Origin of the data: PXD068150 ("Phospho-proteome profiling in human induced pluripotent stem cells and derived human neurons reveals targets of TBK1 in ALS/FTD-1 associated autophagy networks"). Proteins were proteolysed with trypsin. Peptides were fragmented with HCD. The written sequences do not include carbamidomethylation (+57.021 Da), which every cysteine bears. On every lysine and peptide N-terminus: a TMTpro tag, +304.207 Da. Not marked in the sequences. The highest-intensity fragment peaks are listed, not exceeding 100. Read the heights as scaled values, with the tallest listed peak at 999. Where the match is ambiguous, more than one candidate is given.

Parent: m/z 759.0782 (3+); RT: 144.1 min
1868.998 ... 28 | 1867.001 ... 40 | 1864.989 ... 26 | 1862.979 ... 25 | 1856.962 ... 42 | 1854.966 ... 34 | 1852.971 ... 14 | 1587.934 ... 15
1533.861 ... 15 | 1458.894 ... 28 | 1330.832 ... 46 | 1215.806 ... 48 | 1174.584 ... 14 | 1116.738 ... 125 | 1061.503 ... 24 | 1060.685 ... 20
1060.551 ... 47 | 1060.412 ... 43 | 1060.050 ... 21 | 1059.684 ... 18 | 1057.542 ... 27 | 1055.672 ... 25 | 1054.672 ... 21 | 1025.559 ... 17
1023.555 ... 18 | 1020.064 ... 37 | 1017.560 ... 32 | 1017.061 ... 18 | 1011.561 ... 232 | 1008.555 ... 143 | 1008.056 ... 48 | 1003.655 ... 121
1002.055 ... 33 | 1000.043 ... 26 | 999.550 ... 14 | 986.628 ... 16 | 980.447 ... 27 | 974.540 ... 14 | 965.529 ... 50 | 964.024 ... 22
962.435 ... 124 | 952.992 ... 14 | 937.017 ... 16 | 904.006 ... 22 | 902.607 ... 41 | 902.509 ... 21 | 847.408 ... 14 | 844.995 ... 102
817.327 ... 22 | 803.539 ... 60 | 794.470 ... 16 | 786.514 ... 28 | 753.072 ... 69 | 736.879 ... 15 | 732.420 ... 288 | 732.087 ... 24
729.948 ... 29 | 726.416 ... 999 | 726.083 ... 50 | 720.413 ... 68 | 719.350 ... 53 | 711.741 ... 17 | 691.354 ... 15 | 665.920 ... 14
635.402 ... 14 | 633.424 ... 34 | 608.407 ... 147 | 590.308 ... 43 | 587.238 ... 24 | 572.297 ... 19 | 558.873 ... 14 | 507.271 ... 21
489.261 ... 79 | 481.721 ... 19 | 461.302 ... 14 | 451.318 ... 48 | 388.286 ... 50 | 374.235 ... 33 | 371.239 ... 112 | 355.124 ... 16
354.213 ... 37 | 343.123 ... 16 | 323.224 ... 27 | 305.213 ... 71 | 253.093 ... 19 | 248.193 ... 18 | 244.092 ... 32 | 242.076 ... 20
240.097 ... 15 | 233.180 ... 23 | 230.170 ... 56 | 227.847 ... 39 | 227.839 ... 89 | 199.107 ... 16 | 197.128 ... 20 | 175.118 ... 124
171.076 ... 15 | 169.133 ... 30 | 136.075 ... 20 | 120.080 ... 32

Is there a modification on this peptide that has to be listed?
Yes, it bears phosphorylation on S1.

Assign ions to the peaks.
internal-PV-CO = 169.133, y(1) = 175.118, internal-PV = 197.128, internal-QD = 244.092, intact tag = 305.213, y(3)-NH3 = 354.213, y(3) = 371.239, b(2)-H3PO4 = 489.261, y(7)²⁺ = 558.873, b(2) = 587.238, b(3)-H3PO4 = 590.308, y(8)²⁺ = 608.407, internal-TVK = 633.424, y(9)²⁺ = 665.920, b(4)-H3PO4 = 719.350, precursor-H3PO4³⁺ = 726.416, y(10)²⁺ = 729.948, precursor-H2O³⁺ = 753.072, y(4)-NH3 = 786.514, y(11)²⁺ = 794.470, y(4) = 803.539, b(4) = 817.327, y(12)²⁺ = 844.995, b(5)-H3PO4 = 847.408, y(13)²⁺ = 902.509, y(5) = 902.607, b(11)-H3PO4²⁺ = 904.006, b(11)²⁺ = 952.992, b(6)-H3PO4 = 962.435, y(6)-NH3 = 986.628, y(6) = 1003.655, b(6) = 1060.412, b(7)-H3PO4 = 1061.503, y(7) = 1116.738, b(8)-H3PO4 = 1174.584, y(8) = 1215.806, y(9) = 1330.832, y(10) = 1458.894, y(11) = 1587.934

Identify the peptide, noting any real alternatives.
S[+79.9663]DTEQDVLTVKPVR
Confidence in the match: 98%